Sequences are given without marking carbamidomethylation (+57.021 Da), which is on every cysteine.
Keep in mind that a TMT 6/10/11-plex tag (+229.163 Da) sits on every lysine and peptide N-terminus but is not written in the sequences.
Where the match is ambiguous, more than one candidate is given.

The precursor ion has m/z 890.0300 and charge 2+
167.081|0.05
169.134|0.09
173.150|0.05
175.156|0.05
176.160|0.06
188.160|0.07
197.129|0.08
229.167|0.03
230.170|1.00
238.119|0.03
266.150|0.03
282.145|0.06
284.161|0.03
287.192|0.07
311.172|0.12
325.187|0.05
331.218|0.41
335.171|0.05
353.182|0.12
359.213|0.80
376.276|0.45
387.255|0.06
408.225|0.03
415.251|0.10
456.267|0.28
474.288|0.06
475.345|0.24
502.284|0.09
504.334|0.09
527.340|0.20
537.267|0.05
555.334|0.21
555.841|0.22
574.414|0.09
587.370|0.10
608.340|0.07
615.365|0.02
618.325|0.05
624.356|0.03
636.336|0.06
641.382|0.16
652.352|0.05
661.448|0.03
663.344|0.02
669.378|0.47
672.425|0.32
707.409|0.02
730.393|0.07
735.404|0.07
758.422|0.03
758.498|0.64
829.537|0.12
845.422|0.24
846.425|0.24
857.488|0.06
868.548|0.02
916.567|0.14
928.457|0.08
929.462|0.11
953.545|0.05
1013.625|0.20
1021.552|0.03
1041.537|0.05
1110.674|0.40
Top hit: EPVNPPSAPSVVK
ID confidence: very high, 99%
Lower-ranked matches: none
Mods: only the fixed ones; Share of listed intensity explained: 72%; Backbone bonds with an ion: 12 of 12; From protein: Titin (Ttn, A2ASS6); Organism: Mus musculus
Marked peaks: [(169.13, "int. PV-CO"), (197.13, "int. PV"), (230.17, "tag ion"), (266.15, "int. PSV-H2O"), (282.15, "int. PPS"), (284.16, "int. PSV"), (311.17, "int. PVN"), (331.22, "a(1)"), (353.18, "int. PPSA"), (359.21, "b(1)"), (376.28, "y(1)"), (408.23, "int. PVNP"), (456.27, "b(2)"), (475.35, "y(2)"), (527.34, "a(3)"), (537.27, "int. PPSAPS"), (555.33, "b(3)"), (555.84, "y(9)++"), (574.41, "y(3)"), (641.38, "a(4)"), (652.35, "b(4)-NH3"), (661.45, "y(4)"), (669.38, "b(4)"), (758.50, "y(5)"), (829.54, "y(6)"), (916.57, "y(7)"), (1013.63, "y(8)"), (1021.55, "b(8)"), (1110.67, "y(9)")]

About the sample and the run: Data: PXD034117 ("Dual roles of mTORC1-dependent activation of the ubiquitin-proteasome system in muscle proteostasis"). Sample from Mus musculus. Enzymatic digestion was performed using trypsin. The peptides were measured on Q Exactive HF.